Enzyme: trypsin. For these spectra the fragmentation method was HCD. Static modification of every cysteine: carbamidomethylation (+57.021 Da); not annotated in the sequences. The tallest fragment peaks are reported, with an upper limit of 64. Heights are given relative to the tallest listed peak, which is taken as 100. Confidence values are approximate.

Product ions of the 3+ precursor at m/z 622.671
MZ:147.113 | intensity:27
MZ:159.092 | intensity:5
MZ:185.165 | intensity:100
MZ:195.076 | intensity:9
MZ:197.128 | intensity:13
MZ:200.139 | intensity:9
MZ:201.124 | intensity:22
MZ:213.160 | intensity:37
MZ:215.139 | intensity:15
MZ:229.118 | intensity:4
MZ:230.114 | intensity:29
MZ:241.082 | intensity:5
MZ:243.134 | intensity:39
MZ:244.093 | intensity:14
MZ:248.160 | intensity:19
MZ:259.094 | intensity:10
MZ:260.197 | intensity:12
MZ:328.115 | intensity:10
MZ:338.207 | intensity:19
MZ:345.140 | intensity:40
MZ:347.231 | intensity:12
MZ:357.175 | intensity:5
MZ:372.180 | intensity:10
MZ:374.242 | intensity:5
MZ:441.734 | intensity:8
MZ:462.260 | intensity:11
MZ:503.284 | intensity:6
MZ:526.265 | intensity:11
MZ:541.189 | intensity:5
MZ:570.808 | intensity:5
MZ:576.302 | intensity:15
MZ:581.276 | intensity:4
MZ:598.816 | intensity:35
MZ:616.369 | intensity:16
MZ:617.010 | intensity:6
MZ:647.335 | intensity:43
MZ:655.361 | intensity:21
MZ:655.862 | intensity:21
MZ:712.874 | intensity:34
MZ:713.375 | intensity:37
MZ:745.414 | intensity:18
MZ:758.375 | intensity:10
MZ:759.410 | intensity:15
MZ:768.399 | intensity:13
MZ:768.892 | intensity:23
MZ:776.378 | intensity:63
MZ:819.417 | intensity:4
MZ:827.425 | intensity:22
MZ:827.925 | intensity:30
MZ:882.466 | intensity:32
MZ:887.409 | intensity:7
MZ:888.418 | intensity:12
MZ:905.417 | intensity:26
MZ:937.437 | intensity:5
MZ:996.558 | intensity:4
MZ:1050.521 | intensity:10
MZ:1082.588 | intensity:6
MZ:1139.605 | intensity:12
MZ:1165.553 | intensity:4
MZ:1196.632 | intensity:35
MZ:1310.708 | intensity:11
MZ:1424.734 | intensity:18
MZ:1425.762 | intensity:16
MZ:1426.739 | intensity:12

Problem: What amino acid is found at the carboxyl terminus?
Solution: Residue: lysine (K).

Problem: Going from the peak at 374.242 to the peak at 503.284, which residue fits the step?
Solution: The residue mass of glutamate (E) is 129.043, which matches the gap of 129.042.

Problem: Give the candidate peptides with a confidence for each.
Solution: LVTQDLGGSLHELENLK
Conf.: 0.99

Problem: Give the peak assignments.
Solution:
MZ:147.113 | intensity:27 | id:y1
MZ:159.092 | intensity:5 | id:unknown
MZ:185.165 | intensity:100 | id:a2
MZ:195.076 | intensity:9 | id:unknown
MZ:197.128 | intensity:13 | id:unknown
MZ:200.139 | intensity:9 | id:unknown
MZ:201.124 | intensity:22 | id:unknown
MZ:213.160 | intensity:37 | id:b2
MZ:215.139 | intensity:15 | id:unknown
MZ:229.118 | intensity:4 | id:unknown
MZ:230.114 | intensity:29 | id:unknown
MZ:241.082 | intensity:5 | id:unknown
MZ:243.134 | intensity:39 | id:unknown
MZ:244.093 | intensity:14 | id:unknown
MZ:248.160 | intensity:19 | id:unknown
MZ:259.094 | intensity:10 | id:unknown
MZ:260.197 | intensity:12 | id:y2
MZ:328.115 | intensity:10 | id:unknown
MZ:338.207 | intensity:19 | id:unknown
MZ:345.140 | intensity:40 | id:int(TQD)
MZ:347.231 | intensity:12 | id:unknown
MZ:357.175 | intensity:5 | id:int(QDL)
MZ:372.180 | intensity:10 | id:unknown
MZ:374.242 | intensity:5 | id:y3
MZ:441.734 | intensity:8 | id:y7(2+)
MZ:462.260 | intensity:11 | id:unknown
MZ:503.284 | intensity:6 | id:y4
MZ:526.265 | intensity:11 | id:unknown
MZ:541.189 | intensity:5 | id:unknown
MZ:570.808 | intensity:5 | id:unknown
MZ:576.302 | intensity:15 | id:unknown
MZ:581.276 | intensity:4 | id:unknown
MZ:598.816 | intensity:35 | id:y11(2+)
MZ:616.369 | intensity:16 | id:y5
MZ:617.010 | intensity:6 | id:unknown
MZ:647.335 | intensity:43 | id:unknown
MZ:655.361 | intensity:21 | id:y12(2+)
MZ:655.862 | intensity:21 | id:y12(2+) isotope
MZ:712.874 | intensity:34 | id:y13(2+)
MZ:713.375 | intensity:37 | id:y13(2+) isotope
MZ:745.414 | intensity:18 | id:y6
MZ:758.375 | intensity:10 | id:unknown
MZ:759.410 | intensity:15 | id:unknown
MZ:768.399 | intensity:13 | id:y14-NH3(2+)
MZ:768.892 | intensity:23 | id:unknown
MZ:776.378 | intensity:63 | id:unknown
MZ:819.417 | intensity:4 | id:unknown
MZ:827.425 | intensity:22 | id:y15(2+)
MZ:827.925 | intensity:30 | id:y15(2+) isotope
MZ:882.466 | intensity:32 | id:y7
MZ:887.409 | intensity:7 | id:unknown
MZ:888.418 | intensity:12 | id:unknown
MZ:905.417 | intensity:26 | id:unknown
MZ:937.437 | intensity:5 | id:unknown
MZ:996.558 | intensity:4 | id:unknown
MZ:1050.521 | intensity:10 | id:unknown
MZ:1082.588 | intensity:6 | id:y9
MZ:1139.605 | intensity:12 | id:y10
MZ:1165.553 | intensity:4 | id:unknown
MZ:1196.632 | intensity:35 | id:y11
MZ:1310.708 | intensity:11 | id:unknown
MZ:1424.734 | intensity:18 | id:y13
MZ:1425.762 | intensity:16 | id:unknown
MZ:1426.739 | intensity:12 | id:unknown

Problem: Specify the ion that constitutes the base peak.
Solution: The peak at m/z 185.165 comes from a2, that is, the first 2 residues (LV), charge 1+, minus CO.

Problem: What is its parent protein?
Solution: Methyltransferase (Bd0383, Q6MQS7, Bdellovibrio bacteriovorus), residues 110 to 126.